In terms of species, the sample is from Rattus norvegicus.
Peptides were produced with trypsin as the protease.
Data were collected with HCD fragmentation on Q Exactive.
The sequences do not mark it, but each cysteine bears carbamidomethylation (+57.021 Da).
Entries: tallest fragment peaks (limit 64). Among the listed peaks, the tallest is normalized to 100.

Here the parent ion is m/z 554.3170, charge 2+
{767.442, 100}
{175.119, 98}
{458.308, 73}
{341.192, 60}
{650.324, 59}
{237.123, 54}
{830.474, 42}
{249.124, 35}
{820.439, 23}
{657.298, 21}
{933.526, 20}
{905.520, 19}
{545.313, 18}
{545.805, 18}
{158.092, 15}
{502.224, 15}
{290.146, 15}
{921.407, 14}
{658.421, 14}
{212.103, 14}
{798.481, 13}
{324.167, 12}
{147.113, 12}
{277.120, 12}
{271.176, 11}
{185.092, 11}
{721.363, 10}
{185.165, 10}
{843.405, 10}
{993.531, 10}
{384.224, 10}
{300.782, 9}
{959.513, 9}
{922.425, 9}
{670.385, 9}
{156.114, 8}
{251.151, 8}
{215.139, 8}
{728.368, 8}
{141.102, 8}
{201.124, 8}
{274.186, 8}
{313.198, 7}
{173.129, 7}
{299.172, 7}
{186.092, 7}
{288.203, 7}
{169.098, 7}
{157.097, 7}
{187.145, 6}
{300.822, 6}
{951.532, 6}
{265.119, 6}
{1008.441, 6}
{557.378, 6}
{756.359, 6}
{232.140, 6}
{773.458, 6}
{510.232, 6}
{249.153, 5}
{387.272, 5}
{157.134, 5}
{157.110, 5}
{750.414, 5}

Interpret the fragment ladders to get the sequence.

Converting the precursor at m/z 554.3170 (2+) to neutral mass gives 1106.619 Da.

The y series is read from the C-terminus and starts from water plus a proton (19.018):
y1 175.119: +156.101 = R
y2 288.203: +113.084 = L/I
y3 387.272: +99.069 = V
y4 458.308: +71.036 = A
y6 670.385: +212.077 = a gap that may be D + P (this step gives no order)
y7 767.442: +97.057 = P
Step from the last y ion to MH+: 340.18 = a gap that this step does not resolve

Starting from a proton (1.007), the b series reads from the N-terminus:
b2 185.092: +184.085 = a gap that may be P + S (this step gives no order)
b3 341.192: +156.100 = R
b 650.324: +309.132 = a gap that this step does not resolve
b 721.363: +71.039 = A
b 820.439: +99.076 = V
Between the last b ion and the whole peptide (MH+ - H2O): 269.18 = a gap that may be L/I + R (this step gives no order)

The steps fix (184.085 Da)RP(212.077 Da)AVLR, where a mass stands for residues that they leave open. L is written for L/I.

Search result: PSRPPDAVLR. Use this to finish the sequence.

- PS: calculated 184.085, observed 184.085
- PD: calculated 212.080, observed 212.077
Its calculated mass is 1106.620 Da, and the precursor gives 1106.619.

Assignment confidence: almost certain, 99%
Matched peaks:
- 175.119: y1
- 288.203: y2
- 387.272: y3
- 458.308: y4
- 670.385: y6
- 767.442: y7
- 384.224: y7²⁺
- 185.092: b2
- 341.192: b3
- 650.324: b6
- 721.363: b7
- 820.439: b8
- 157.110: y1-H2O
- 158.092: y1-NH3
- 271.176: y2-NH3
- 750.414: y7-NH3
- 324.167: b3-NH3
- 157.097: a2
- 313.198: a3
- 545.313: p-H2O²⁺
- 545.805: p-NH3²⁺